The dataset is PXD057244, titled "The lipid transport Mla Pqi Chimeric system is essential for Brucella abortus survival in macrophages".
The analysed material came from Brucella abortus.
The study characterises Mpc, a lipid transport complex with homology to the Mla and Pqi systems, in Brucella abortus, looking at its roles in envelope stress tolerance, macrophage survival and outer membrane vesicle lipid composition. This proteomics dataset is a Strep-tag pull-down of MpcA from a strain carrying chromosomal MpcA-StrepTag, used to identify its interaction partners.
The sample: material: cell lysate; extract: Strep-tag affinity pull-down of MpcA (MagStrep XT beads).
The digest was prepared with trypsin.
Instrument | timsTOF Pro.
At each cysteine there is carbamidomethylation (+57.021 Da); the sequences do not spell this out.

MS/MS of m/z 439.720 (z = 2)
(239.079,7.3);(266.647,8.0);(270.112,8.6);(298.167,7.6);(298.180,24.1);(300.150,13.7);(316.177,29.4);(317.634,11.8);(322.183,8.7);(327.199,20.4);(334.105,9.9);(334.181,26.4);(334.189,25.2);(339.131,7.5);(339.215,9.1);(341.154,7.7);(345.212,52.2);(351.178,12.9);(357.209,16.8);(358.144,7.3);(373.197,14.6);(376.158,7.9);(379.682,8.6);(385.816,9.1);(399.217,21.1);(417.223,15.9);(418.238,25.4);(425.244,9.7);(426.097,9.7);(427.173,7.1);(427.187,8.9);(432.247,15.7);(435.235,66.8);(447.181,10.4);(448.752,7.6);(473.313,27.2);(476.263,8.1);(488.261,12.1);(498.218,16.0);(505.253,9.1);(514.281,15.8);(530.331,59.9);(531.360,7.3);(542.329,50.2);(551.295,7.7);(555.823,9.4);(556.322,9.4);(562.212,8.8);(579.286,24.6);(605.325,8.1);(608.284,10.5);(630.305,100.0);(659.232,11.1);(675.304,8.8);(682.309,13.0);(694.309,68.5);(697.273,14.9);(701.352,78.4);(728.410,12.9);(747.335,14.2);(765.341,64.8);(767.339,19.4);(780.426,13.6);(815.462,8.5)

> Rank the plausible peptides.
  LADM(+15.99)IDGK	near certain, 99%

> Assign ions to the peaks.
| m/z | ion |
|---|---|
| 300.150 | b3 |
| 432.247 | y4 |
| 579.286 | y5 |
| 675.304 | b6 |
| 694.309 | y6 |
| 701.352 | y7-CH4SO |
| 747.335 | y7-H2O |
| 765.341 | y7 |

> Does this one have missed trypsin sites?
There are none.